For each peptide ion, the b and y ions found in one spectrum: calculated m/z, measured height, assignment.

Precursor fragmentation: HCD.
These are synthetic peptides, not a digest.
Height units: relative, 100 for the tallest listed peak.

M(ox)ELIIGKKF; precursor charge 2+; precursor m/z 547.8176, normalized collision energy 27
166.086 16 y1+
277.085 58 b2+
294.181 34 y2+
390.169 100 b3+
409.779 7 y7++
422.276 5 y3+
465.278 26 b8++
479.298 61 y4+
503.253 51 b4+
592.382 73 y5+
616.337 15 b5+
673.359 3 b6+
705.466 67 y6+
801.454 4 b7+
818.550 54 y7+
929.549 6 b8+
947.592 12 y8+

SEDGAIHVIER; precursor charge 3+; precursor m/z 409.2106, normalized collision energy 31
175.119 32 y1+
217.082 25 b2+
304.162 8 y2+
327.190 81 y5++
332.109 1 b3+
383.732 17 y6++
417.246 46 y3+
419.251 5 y7++
447.761 24 y8++
505.275 23 y9++
516.314 78 y4+
569.796 2 y10++
653.373 100 y5+
766.457 17 y6+
837.494 2 y7+
894.516 3 y8+

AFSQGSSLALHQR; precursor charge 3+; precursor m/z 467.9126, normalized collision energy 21
219.113 17 b2+
303.178 2 y2+
306.145 2 b3+
440.236 3 y3+
484.767 23 y9++
548.797 10 y10++
553.320 2 y4+
592.313 100 y11++
624.358 3 y5+
665.847 3 y12++
968.527 2 y9+

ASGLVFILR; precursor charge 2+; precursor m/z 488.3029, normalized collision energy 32
159.076 12 b2+
175.119 25 y1+
216.098 9 b3+
288.203 9 y2+
329.182 12 b4+
401.287 12 y3+
548.355 100 y4+
647.424 86 y5+
760.508 15 y6+
817.529 55 y7+
904.561 13 y8+